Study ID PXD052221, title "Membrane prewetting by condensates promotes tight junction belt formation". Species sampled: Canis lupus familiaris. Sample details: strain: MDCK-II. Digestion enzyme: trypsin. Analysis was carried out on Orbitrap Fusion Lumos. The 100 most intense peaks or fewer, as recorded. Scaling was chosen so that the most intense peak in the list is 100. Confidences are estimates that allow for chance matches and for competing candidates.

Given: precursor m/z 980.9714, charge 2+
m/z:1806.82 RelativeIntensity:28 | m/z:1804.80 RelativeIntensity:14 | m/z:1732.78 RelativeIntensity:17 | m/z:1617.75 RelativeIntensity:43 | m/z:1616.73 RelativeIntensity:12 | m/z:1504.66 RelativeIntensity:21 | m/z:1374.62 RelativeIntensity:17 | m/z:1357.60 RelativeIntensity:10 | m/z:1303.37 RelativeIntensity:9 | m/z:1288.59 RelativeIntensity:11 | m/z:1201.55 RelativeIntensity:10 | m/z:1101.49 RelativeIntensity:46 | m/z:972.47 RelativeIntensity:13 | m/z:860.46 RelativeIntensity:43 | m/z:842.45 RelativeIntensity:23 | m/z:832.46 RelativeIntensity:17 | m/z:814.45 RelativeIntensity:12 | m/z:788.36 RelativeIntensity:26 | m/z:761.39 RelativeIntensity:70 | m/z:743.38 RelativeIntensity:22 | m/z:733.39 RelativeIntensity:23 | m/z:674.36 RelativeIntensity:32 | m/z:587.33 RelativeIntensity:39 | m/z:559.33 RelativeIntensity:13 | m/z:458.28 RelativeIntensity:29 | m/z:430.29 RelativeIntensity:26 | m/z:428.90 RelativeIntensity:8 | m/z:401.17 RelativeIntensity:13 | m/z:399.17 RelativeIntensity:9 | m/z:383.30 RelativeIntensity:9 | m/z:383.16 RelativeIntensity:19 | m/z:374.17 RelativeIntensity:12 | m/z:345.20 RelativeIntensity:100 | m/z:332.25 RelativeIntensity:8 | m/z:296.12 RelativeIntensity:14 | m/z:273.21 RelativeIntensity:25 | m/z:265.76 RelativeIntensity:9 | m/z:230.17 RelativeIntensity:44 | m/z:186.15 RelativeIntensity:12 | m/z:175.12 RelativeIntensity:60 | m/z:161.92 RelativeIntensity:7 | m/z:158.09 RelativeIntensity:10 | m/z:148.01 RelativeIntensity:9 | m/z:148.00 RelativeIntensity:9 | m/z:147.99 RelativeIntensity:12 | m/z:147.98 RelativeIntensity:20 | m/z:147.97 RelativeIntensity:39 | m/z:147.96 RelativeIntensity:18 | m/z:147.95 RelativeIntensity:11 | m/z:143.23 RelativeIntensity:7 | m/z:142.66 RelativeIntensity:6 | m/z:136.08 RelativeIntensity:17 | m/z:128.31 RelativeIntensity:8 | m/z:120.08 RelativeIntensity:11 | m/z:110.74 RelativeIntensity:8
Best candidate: [TMT6plex]-DLESSVPSESYFSER
Confidence: 0.99
Modified residues: a TMT 6/10/11-plex tag on the N-terminus
Elemental formula: C82[13C]4H130N19[15N]O32
Calculated mass: 1959.9265 Da
Precursor error: +0.9 ppm
Explained intensity: 61%
Backbone bonds with an ion: 8 of 14
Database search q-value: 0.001
Precursor neutral mass: 1959.928 Da
Order taken from the database: P7-E9, S10-E14
Annotated peaks:
y1: 175.12
y6: 788.36
y9: 1101.49
y12: 1374.62
b1: 345.20
b2: 458.28
b3: 587.33
b4: 674.36
b5: 761.39
b6: 860.46
y1-17: 158.09
y3-17: 374.17
y12-17: 1357.60
b5-18: 743.38
b6-18: 842.45
a2: 430.29
a3: 559.33
a5: 733.39
a6: 832.46
internal-PSES: 401.17
F immonium: 120.08
Y immonium: 136.08
intact tag: 230.17